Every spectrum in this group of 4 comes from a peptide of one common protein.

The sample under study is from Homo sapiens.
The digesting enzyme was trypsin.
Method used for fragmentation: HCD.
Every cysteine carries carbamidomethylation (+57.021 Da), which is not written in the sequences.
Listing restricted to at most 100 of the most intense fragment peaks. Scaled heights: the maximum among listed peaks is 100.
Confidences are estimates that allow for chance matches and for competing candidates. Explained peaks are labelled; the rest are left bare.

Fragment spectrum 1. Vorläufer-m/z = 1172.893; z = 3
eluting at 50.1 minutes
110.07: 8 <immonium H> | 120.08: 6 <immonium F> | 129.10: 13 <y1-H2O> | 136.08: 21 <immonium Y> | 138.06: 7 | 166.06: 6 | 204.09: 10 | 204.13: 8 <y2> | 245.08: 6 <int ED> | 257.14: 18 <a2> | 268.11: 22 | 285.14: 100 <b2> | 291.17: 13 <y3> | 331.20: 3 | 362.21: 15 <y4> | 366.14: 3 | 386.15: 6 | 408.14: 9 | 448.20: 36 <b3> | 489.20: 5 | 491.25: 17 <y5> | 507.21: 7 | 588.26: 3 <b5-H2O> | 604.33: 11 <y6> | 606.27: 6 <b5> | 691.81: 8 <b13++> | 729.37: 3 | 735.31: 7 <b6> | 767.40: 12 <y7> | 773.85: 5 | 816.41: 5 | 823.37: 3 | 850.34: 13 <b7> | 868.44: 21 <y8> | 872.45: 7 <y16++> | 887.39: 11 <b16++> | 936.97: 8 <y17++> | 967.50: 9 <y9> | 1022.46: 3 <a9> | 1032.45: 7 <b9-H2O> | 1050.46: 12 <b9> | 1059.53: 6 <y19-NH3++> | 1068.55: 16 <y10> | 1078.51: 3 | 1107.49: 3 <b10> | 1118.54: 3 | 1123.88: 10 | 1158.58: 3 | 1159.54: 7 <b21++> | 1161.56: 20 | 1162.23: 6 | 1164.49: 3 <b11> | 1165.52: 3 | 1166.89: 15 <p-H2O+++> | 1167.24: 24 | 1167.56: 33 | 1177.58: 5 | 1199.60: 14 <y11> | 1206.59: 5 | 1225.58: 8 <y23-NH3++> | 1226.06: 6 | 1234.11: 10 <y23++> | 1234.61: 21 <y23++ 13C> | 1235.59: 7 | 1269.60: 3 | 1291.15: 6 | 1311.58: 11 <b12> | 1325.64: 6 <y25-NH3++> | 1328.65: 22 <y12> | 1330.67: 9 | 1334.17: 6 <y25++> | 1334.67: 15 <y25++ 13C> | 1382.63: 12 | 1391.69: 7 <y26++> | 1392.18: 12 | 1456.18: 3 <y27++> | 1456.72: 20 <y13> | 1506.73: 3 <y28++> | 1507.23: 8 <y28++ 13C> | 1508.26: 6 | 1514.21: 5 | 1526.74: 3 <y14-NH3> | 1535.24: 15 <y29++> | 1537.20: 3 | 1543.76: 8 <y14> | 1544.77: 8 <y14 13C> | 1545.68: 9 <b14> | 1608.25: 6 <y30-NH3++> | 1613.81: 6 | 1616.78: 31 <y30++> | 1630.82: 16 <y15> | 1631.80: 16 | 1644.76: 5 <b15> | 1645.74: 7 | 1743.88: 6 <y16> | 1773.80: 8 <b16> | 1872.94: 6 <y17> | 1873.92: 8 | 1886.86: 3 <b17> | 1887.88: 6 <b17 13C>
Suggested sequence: FHYGTEDSLGGFAYVEISSKEMTVTYIEASGK (firm, 99%)

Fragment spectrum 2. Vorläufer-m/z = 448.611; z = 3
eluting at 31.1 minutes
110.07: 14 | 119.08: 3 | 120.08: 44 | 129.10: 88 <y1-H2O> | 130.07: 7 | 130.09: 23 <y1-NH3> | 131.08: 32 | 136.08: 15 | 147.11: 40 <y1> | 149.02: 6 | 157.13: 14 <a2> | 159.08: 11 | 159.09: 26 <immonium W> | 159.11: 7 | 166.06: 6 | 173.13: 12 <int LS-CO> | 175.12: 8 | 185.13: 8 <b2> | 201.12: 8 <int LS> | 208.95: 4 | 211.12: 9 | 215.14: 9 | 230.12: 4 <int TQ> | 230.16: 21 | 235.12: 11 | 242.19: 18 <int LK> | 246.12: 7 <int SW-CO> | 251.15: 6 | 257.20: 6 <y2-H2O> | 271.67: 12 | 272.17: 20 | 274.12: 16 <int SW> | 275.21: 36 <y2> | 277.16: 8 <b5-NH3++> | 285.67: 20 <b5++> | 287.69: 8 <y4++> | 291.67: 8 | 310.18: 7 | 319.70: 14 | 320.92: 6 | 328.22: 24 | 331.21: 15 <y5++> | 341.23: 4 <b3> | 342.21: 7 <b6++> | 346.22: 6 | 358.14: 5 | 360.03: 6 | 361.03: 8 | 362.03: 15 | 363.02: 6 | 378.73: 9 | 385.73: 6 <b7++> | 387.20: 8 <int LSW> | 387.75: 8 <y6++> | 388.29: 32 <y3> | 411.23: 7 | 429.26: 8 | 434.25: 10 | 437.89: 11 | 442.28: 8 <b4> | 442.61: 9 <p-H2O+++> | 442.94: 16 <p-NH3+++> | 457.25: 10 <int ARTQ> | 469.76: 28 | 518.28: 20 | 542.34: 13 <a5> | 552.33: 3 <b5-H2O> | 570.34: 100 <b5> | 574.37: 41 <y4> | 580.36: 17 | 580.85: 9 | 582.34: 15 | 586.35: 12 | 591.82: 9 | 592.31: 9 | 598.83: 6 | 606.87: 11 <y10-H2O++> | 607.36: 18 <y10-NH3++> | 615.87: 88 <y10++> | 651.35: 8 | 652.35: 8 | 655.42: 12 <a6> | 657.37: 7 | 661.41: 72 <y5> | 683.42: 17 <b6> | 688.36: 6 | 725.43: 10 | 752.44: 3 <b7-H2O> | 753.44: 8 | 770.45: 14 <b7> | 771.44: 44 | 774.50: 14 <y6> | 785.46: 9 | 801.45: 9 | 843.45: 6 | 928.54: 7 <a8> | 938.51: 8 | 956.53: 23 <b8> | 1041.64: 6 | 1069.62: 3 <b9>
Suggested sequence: LARTQLSWLKK (firm, 99%)

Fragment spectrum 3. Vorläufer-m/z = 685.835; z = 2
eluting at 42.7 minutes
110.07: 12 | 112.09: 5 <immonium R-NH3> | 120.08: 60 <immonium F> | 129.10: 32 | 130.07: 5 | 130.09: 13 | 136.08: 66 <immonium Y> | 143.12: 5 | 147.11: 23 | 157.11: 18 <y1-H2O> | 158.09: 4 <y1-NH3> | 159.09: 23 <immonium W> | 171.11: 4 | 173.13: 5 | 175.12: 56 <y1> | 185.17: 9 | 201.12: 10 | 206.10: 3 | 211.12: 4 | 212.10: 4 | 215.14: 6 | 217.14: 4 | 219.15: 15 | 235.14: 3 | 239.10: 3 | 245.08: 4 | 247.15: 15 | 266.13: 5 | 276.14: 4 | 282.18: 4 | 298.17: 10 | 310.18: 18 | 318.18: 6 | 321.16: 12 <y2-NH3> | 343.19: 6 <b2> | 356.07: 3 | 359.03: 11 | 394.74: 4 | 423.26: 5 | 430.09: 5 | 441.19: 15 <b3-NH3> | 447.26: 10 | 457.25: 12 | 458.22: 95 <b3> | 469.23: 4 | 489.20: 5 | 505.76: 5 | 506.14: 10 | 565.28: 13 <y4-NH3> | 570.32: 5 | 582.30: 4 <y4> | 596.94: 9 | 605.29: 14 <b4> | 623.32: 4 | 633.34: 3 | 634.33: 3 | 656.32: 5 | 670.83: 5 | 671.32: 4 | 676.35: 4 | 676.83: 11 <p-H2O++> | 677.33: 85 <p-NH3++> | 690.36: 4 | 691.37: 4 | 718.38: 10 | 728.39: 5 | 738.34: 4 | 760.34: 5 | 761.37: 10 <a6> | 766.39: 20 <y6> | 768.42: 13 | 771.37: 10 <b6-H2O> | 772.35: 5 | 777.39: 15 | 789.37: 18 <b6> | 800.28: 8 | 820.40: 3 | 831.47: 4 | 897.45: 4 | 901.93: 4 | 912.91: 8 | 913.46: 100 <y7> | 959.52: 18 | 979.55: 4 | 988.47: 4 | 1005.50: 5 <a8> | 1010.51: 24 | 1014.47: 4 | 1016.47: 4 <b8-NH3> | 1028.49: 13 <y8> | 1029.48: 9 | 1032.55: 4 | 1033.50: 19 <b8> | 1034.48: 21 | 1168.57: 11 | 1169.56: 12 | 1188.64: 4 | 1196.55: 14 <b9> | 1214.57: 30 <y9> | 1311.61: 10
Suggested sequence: RWN[+0.9840]FPSPFYR (firm, 99%)

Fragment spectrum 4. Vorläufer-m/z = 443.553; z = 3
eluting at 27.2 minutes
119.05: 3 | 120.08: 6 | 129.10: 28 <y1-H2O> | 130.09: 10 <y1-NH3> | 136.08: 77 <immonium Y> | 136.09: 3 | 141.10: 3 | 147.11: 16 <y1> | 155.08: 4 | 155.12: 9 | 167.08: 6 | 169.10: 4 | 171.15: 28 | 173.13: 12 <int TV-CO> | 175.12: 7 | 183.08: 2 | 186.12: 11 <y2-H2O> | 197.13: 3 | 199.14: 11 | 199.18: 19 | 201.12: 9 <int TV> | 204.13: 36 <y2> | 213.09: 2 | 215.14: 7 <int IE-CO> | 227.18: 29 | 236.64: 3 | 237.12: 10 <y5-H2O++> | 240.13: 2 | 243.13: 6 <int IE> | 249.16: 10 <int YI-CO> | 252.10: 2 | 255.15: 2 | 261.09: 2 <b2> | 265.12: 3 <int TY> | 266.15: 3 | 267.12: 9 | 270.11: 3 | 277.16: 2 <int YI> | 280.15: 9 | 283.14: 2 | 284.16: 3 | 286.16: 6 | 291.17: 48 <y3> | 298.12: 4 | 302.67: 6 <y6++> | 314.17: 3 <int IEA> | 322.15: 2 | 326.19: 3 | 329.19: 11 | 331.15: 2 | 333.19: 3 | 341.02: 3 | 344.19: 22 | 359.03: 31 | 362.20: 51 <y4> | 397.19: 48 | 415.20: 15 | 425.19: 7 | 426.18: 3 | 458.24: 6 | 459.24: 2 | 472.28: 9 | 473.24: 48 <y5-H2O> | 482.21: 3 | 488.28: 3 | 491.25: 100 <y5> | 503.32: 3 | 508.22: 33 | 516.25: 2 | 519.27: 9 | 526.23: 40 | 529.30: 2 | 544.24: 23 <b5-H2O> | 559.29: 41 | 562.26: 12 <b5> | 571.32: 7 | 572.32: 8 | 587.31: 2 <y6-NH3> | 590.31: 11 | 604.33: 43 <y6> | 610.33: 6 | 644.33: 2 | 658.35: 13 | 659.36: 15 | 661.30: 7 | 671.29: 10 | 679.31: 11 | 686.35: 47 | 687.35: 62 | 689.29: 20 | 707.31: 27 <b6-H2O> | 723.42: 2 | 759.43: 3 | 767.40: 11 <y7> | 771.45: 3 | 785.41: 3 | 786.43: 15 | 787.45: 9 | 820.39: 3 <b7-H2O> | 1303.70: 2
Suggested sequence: EMTVTYIEASGK (firm, 99%)

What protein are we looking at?
Tartrate-resistant acid phosphatase type 5 (ACP5, P13686).

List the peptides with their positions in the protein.
RWNFPSPFYR (129-138), LARTQLSWLKK (180-190), FHYGTEDSLGGFAYVEISSKEMTVTYIEASGK (281-312), EMTVTYIEASGK (301-312).

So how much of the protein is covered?
Covered residues: 53/325 (16%).